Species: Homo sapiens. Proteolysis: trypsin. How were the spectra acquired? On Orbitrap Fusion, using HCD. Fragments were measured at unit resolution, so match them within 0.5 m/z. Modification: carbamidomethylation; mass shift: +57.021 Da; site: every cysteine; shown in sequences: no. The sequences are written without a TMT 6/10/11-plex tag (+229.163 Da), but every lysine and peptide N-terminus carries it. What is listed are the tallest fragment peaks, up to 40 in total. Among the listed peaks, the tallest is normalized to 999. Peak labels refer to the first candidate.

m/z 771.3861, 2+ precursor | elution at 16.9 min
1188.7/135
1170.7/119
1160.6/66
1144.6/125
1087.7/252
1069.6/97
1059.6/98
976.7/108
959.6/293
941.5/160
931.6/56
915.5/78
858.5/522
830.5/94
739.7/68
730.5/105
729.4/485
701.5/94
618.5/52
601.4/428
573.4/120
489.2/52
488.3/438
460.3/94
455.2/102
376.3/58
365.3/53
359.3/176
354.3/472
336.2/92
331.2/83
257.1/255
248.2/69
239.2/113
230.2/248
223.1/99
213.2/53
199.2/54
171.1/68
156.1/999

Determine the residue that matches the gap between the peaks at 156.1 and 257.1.
The interval measures 101.0 and matches threonine (T), residue mass 101.0.

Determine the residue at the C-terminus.
H (histidine).

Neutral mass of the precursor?
(m/z − 1.00728) × 2 = 1540.758 Da.

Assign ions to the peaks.
m/z 156.1: y(1)
m/z 257.1: y(2)
m/z 354.3: y(3)
m/z 455.2: y(4)
m/z 941.5: y(8)
m/z 359.3: b(1)
m/z 488.3: b(2)
m/z 601.4: b(3)
m/z 729.4: b(4)
m/z 858.5: b(5)
m/z 959.6: b(6)
m/z 1087.7: b(7)
m/z 1188.7: b(8)
m/z 239.2: y(2)-H2O
m/z 336.2: y(3)-H2O
m/z 1069.6: b(7)-H2O
m/z 1170.7: b(8)-H2O
m/z 331.2: a(1)
m/z 460.3: a(2)
m/z 573.4: a(3)
m/z 701.5: a(4)
m/z 830.5: a(5)
m/z 931.6: a(6)
m/z 1059.6: a(7)
m/z 1160.6: a(8)
m/z 489.2: b(2) isotope
m/z 730.5: b(4) isotope

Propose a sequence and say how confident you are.
EEIQETQTPTH
Assignment confidence: very high

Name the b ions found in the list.
b1, b2, b3, b4, b5, b6, b7 and b8.

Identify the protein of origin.
MKI67 FHA domain-interacting nucleolar phosphoprotein (NIFK, Q9BYG3), residues 272 to 282.

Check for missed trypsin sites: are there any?
None were missed.

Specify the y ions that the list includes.
y1, y2, y3, y4 and y8.